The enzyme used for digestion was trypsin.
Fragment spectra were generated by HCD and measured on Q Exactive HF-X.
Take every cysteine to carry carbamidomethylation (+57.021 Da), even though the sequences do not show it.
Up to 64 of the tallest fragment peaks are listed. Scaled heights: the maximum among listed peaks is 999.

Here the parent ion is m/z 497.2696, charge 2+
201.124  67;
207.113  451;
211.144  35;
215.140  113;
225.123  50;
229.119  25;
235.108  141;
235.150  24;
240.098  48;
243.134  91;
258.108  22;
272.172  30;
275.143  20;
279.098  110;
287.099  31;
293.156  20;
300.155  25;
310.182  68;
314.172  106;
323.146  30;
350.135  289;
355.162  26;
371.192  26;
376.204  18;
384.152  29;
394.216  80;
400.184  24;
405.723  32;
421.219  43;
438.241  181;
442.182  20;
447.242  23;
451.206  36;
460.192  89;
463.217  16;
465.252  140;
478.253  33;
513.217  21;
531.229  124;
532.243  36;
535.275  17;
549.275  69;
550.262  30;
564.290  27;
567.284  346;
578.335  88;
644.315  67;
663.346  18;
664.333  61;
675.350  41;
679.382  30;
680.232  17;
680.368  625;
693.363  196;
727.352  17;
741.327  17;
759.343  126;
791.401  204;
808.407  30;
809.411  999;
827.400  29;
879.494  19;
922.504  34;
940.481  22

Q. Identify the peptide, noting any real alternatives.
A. ALELEQER(+6.02) (confidence 0.99)

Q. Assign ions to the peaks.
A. y2 at 310.182, y3 at 438.241, y4 at 567.284, y5 at 680.368, y6 at 809.411, y7 at 922.504, b3 at 314.172, y2-NH3 at 293.156, y3-NH3 at 421.219, y4-H2O at 549.275, y4-NH3 at 550.262, y4-H2O(2+) at 275.143, y5-NH3 at 663.346, y6-H2O at 791.401, internal LE-CO at 215.140, internal LE-H2O at 225.123, internal EQ-H2O at 240.098, internal LE at 243.134, internal EQ at 258.108, internal LEQ at 371.192

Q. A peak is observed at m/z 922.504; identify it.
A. m/z 922.504, ion y7, the last 7 residues (LELEQER), charge 1+.

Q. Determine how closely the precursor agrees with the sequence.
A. +1.3 ppm, based on a calculated m/z of 497.2690.